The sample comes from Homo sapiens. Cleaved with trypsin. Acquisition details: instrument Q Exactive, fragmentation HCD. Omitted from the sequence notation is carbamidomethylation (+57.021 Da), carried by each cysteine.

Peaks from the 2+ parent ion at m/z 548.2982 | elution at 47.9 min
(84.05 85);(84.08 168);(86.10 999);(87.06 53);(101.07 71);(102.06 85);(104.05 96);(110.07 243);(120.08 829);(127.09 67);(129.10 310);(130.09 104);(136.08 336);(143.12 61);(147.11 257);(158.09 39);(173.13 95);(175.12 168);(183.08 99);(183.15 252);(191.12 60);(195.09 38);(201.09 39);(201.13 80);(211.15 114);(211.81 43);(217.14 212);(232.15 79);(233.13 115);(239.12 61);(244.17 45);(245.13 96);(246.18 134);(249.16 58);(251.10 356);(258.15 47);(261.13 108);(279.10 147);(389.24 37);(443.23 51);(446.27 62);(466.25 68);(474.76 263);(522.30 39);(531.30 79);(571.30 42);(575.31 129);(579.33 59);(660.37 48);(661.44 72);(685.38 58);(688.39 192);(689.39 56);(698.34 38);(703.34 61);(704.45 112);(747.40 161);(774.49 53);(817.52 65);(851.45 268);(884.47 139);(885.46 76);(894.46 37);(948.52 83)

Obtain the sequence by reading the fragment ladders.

The precursor is at m/z 548.2982, its charge is 2+, and its neutral mass is 1094.582 Da.

y-ion series, C-terminus onward, starting at 19.018 (water plus a proton):
y1 147.11: +128.09 = K
y2 246.18: +99.07 = V
y4 446.27: +200.09 = a gap that fits A + E (order open)
y5 575.31: +129.04 = E
y6 688.39: +113.08 = L/I
y7 851.45: +163.06 = Y
y8 948.52: +97.07 = P
MH+ exceeds the last y ion by 147.07, corresponding to F

These steps get as far as FPYLE[gap 200.09]VK, leaving the gaps open. Mass does not tell L from I, so L stands for either.

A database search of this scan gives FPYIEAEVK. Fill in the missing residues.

200.09 = AE (calculated 200.080)
Whole peptide: calculated 1094.565 Da, measured 1094.582.

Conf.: firm, 99%
Identified fragments: [(84.05, "E-H2O immonium"), (84.08, "K-NH3 immonium"), (86.10, "L/I immonium"), (102.06, "E immonium"), (120.08, "F immonium"), (129.10, "y1-H2O+"), (130.09, "y1-NH3+"), (136.08, "Y immonium"), (147.11, "y1+"), (183.08, "int(EA-H2O)"), (201.09, "int(EA)"), (217.14, "a2+"), (233.13, "int(PY-CO)"), (245.13, "b2+"), (246.18, "y2+"), (261.13, "int(PY)"), (446.27, "y4+"), (466.25, "y8-NH3++"), (474.76, "y8++"), (575.31, "y5+"), (688.39, "y6+"), (703.34, "int(PYIEAE)"), (851.45, "y7+"), (948.52, "y8+")]